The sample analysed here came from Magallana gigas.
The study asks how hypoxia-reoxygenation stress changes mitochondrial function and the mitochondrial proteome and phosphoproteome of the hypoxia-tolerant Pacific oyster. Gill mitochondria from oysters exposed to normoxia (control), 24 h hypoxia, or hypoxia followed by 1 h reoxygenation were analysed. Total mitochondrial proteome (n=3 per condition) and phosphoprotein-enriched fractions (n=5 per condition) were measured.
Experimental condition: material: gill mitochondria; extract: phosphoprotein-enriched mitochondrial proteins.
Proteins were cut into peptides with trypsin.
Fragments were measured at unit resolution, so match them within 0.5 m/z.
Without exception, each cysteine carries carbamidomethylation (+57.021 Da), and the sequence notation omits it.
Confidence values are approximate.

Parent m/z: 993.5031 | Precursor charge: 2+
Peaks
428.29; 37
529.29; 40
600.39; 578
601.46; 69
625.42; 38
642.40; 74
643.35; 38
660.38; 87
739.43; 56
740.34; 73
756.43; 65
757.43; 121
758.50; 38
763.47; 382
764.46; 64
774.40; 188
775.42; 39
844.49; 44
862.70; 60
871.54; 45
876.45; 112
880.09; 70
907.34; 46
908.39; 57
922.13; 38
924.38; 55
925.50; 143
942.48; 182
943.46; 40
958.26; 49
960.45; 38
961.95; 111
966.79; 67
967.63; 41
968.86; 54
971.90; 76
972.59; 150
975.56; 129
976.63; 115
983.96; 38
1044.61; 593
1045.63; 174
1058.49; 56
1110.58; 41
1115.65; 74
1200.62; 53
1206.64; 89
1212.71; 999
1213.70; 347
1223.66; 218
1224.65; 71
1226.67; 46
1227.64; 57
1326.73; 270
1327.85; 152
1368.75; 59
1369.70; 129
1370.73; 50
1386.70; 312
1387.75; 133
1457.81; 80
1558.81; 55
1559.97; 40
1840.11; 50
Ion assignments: y5 = 600.39, y6 = 763.47, y7 = 876.45, y9 = 1044.61, y10 = 1115.65, y11 = 1212.71, y12 = 1326.73, y13 = 1457.81, y14 = 1558.81, y15²⁺ = 844.49, y16²⁺ = 880.09, b4 = 428.29, b5 = 529.29, b6 = 660.38, b7 = 774.40, b8 = 871.54, b9 = 942.48, b11 = 1110.58, b12 = 1223.66, b13 = 1386.70, b6-H2O = 642.40, b7-H2O = 756.43, b7-NH3 = 757.43, b9-H2O = 924.38, b9-NH3 = 925.50, b12-NH3 = 1206.64, b13-H2O = 1368.75, b13-NH3 = 1369.70, y5+i = 601.46, b7-NH3+i = 758.50, y6+i = 764.46, b7+i = 775.42, b9+i = 943.46, y9+i = 1045.63, y11+i = 1213.70, b12+i = 1224.65, y12+i = 1327.85, b13-NH3+i = 1370.73, b13+i = 1387.75, y14+i = 1559.97
Match: NLAETMNPAPALYPQEVK (prob. 0.99)
PTMs: none; Formula: C88H140N22O28S; Calculated monoisotopic mass: 1984.9928 Da; Error: -0.6 ppm; Share of listed intensity explained: 81%; Bonds covered: 11 of 17; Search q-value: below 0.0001; Residues whose order the peaks leave open: N1-L2, P10-A11, P14-K18